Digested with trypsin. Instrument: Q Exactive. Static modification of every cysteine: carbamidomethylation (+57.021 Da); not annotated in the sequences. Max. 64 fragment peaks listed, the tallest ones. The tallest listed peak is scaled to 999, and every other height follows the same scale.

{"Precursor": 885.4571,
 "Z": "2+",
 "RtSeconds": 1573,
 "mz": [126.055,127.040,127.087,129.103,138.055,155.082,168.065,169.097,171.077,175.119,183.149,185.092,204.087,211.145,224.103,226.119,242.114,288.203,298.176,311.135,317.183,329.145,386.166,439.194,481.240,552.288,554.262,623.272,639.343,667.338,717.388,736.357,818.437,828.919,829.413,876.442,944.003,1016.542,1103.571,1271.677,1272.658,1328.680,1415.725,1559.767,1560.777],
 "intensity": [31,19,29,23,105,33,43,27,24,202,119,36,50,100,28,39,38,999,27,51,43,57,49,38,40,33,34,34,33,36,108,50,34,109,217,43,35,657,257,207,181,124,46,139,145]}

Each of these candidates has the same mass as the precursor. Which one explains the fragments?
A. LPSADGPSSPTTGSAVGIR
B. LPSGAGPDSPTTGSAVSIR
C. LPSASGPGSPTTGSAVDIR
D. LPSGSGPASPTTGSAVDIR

LPSGSGPASPTTGSAVDIR, listed as D.

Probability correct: 0.99
Fragment annotation: 175.119 -> y1 | 288.203 -> y2 | 717.388 -> y7 | 818.437 -> y8 | 1016.542 -> y10 | 1103.571 -> y11 | 552.288 -> y11++ | 1271.677 -> y13 | 1328.680 -> y14 | 1415.725 -> y15 | 1559.767 -> y17 | 828.919 -> y18++ | 211.145 -> b2 | 298.176 -> b3 | 667.338 -> b8 | 481.240 -> b6-H2O | 736.357 -> b9-H2O | 183.149 -> a2 | 639.343 -> a8 | 876.442 -> precursor-H2O++ | 127.087 -> internal GP-CO | 155.082 -> internal GP | 169.097 -> internal PA | 185.092 -> internal PS | 224.103 -> internal PSG-H2O | 226.119 -> internal GPA | 242.114 -> internal PSG | 329.145 -> internal PSGS | 386.166 -> internal PSGSG | 1560.777 -> y17 isotope